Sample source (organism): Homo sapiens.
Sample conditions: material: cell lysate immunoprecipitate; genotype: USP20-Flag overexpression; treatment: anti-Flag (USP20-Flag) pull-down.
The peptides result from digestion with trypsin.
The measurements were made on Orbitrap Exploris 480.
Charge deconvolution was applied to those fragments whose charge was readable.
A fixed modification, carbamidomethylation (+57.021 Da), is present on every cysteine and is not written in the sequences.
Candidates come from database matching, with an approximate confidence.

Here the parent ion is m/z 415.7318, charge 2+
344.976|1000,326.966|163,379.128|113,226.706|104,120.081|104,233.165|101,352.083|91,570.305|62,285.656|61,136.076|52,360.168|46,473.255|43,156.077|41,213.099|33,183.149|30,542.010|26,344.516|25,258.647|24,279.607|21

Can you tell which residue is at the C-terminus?
Histidine, written H.

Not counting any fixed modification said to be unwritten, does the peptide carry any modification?
No reportable modification.

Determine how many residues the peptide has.
Its length is 7 residues.

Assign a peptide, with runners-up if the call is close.
- FLPLFGH: 0.99

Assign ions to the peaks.
* 120.08 = imm(F)
* 156.08 = y1
* 213.10 = y2
* 233.17 = a2
* 285.66 = y5^2+
* 360.17 = y3
* 473.26 = y4
* 570.31 = y5